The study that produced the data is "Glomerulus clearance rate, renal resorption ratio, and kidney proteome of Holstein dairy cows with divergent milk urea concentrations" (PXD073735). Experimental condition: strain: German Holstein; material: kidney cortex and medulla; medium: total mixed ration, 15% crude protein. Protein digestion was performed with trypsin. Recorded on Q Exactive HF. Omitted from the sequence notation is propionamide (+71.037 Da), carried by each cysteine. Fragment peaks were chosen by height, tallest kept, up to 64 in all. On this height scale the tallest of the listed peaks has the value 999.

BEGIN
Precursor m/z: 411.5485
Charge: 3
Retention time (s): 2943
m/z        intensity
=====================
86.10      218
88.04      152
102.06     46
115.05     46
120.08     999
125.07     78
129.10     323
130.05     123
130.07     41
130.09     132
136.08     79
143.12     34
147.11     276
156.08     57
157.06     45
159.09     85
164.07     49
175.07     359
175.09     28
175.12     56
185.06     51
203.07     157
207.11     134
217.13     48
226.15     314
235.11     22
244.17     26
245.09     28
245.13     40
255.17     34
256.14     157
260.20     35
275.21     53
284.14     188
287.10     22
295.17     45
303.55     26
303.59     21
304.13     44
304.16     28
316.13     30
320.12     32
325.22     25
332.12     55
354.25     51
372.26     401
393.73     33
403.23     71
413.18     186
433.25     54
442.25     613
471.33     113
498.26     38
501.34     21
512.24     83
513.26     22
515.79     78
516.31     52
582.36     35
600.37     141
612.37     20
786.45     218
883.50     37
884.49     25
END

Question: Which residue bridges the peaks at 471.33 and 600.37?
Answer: The spacing of 129.04 matches glutamate (E), whose residue mass is 129.04.

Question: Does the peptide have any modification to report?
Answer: None to report.

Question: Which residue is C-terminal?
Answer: K = lysine.

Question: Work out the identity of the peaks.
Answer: 147.11 (y1) | 275.21 (y2) | 372.26 (y3) | 471.33 (y4) | 600.37 (y5) | 786.45 (y6) | 393.73 (y6^2) | 883.50 (y7) | 442.25 (y7^2) | 295.17 (y7^3) | 515.79 (y8^2) | 203.07 (b2) | 129.10 (y1-18) | 130.09 (y1-17) | 354.25 (y3-18) | 582.36 (y5-18) | 433.25 (y7-18^2) | 185.06 (b2-18) | 332.12 (b3-18) | 88.04 (a1) | 175.07 (a2) | 207.11 (internal SF-28) | 217.13 (internal FP-28) | 226.15 (internal PK) | 235.11 (internal SF) | 245.13 (internal FP) | 256.14 (internal PW-28) | 284.14 (internal PW) | 316.13 (internal WE) | 325.22 (internal VPK) | 413.18 (internal PWE) | 102.06 (immonium E) | 120.08 (immonium F) | 159.09 (immonium W)

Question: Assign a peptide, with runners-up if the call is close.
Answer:
1. DSFPWEVPKK [0.99]